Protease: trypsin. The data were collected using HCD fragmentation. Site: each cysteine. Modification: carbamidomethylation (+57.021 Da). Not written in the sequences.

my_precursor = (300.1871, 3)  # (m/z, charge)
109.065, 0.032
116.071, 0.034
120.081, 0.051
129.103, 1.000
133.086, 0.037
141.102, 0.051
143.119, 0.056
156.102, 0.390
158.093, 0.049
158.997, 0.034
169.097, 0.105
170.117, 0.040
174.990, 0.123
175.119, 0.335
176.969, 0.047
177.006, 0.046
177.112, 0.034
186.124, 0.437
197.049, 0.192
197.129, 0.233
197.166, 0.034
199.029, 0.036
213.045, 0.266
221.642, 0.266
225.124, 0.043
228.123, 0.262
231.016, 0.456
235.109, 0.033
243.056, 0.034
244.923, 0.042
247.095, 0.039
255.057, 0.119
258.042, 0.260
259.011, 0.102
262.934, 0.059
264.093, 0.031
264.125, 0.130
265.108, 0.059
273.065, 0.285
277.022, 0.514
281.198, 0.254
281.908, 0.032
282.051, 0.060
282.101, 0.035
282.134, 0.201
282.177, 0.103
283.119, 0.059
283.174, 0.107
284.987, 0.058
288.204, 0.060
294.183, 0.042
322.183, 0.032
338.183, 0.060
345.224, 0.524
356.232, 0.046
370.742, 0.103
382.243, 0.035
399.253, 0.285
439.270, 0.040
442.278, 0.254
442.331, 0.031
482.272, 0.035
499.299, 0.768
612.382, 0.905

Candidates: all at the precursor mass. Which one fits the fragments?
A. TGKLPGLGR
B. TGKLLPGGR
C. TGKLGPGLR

Answer: C
Matched b and y ions: 6 for A, 5 for B and 9 for C.

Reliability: 99%
Fragment annotation: [(612.382, "y6"), (499.299, "y5"), (345.224, "y3"), (175.119, "y1"), (399.253, "y8++"), (221.642, "y4++"), (442.278, "y4"), (370.742, "y7++"), (288.204, "y2"), (158.093, "y1-NH3"), (356.232, "int. GKLG"), (294.183, "prec-H2O+++"), (439.270, "b5-H2O"), (482.272, "y5-NH3"), (382.243, "b4-H2O")]